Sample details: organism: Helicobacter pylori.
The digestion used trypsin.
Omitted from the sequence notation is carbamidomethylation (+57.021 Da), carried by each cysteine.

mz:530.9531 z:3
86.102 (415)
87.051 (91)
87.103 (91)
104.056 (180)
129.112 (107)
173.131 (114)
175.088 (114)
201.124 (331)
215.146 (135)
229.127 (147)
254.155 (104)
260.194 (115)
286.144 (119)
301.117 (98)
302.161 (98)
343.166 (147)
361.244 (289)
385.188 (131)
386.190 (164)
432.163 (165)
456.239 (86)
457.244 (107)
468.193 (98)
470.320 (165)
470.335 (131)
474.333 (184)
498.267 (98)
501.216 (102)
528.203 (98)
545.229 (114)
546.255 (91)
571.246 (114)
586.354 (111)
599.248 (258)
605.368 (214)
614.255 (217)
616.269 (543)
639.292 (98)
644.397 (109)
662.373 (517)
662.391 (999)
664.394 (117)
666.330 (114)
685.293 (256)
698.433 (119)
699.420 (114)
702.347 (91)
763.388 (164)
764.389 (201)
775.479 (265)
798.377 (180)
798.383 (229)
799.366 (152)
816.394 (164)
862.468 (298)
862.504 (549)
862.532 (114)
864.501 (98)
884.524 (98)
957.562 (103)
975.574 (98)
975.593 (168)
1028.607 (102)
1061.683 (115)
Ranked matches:
1. MANDLALSLGMLTLK [0.99]
Precursor mass error: -9.2 ppm
Bond coverage: 10 of 14
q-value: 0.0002
Protein: 3-dehydroquinate synthase (aroB, P56081)
Species: Helicobacter pylori
Order taken from the database: M1-D4, L14-K15
Assigned peaks:
y6: 662.39
y8: 862.50
b6: 616.27
int LS: 201.12
y3: 361.24
y7: 775.48
b6-NH3: 599.25
b8-H2O: 798.38
y5: 605.37
y4: 474.33
M immonium: 104.06
y9: 975.59
b4: 432.16
b8: 816.39
b8-NH3: 799.37
y2: 260.19
a2: 175.09
b5: 545.23
y9-H2O: 957.56
y10-H2O: 1028.61
b5-NH3: 528.20